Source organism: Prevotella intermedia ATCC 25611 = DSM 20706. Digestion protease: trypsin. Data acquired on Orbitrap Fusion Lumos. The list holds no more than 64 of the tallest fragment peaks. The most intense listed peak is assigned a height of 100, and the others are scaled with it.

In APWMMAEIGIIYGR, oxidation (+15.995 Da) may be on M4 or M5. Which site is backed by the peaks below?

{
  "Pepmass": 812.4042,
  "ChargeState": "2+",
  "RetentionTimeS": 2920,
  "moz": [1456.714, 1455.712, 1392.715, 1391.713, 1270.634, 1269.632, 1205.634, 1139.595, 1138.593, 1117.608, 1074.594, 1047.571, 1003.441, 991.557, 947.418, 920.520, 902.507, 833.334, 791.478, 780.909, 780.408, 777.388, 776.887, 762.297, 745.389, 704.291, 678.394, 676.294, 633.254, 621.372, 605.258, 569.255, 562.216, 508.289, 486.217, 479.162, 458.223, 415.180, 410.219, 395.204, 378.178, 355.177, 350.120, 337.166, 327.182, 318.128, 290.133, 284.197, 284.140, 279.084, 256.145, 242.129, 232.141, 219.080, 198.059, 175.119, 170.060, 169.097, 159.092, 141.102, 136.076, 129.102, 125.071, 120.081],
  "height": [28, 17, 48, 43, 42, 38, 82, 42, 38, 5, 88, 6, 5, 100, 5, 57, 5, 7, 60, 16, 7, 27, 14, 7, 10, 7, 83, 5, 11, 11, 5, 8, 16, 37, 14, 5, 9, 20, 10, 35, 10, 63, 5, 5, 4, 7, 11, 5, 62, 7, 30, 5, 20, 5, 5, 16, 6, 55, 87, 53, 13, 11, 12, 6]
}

The modified residue is M5: APWMM[Oxidation]AEIGIIYGR. The fragment evidence, b4+ at 486.217 and y10+ at 1138.593, agrees with M5 but not with M4.

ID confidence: 0.99
What each peak is: 136.076 Y immonium, 141.102 a2+, 159.092 W immonium, 169.097 b2+, 175.119 y1+, 219.080 int M[Oxidation]A, 232.141 y2+, 256.145 int PW-CO, 279.084 int MM[Oxidation], 284.140 int PW, 284.197 int IGI, 290.133 int WM-CO, 318.128 int WM, 327.182 a3+, 337.166 b3-H2O+, 350.120 int MM[Oxidation]A, 355.177 b3+, 378.178 y3-NH3+, 395.204 y3+, 415.180 int PWM, 458.223 a4+, 479.162 int MM[Oxidation]AE, 486.217 b4+, 508.289 y4+, 562.216 int PWMM[Oxidation], 569.255 b5-CH4SO+, 605.258 a5+, 621.372 y5+, 633.254 b5+, 676.294 a6+, 678.394 y6+, 704.291 b6+, 762.297 int PWMM[Oxidation]AE, 776.887 y13++, 777.388 y13++ M+1, 780.408 precursor-CH4SO++, 791.478 y7+, 833.334 b7+, 902.507 y8-H2O+, 920.520 y8+, 991.557 y9+, 1003.441 b9+, 1074.594 y10-CH4SO+, 1138.593 y10+, 1139.595 y10+ M+1, 1205.634 y11-CH4SO+, 1269.632 y11+, 1270.634 y11+ M+1, 1391.713 y12-CH4SO+, 1392.715 y12-CH4SO+ M+1, 1455.712 y12+, 1456.714 y12+ M+1